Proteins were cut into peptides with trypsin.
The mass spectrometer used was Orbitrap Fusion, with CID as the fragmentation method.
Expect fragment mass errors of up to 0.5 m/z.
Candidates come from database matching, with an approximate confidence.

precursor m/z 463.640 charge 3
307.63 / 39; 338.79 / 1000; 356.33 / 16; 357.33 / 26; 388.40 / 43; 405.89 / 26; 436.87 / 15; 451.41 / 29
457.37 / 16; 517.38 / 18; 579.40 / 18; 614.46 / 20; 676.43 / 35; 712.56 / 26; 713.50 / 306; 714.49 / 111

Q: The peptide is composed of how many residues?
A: 7 residues in total.

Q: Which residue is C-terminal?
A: Lysine, i.e. K.

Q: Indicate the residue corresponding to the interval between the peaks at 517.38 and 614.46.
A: Gap of 97.08 observed, consistent with residue mass 97.05 for proline (P).

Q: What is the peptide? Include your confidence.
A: (tmtpro)-VLPVPQK(tmtpro) [99%]

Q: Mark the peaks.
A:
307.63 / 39 unknown; 338.79 / 1000 y3 2+; 356.33 / 16 unknown; 357.33 / 26 b4 2+; 388.40 / 43 y4 2+; 405.89 / 26 b5 2+; 436.87 / 15 unknown; 451.41 / 29 y1
457.37 / 16 unknown; 517.38 / 18 b2; 579.40 / 18 y2; 614.46 / 20 b3; 676.43 / 35 y3; 712.56 / 26 unknown; 713.50 / 306 b4; 714.49 / 111 b4 isotope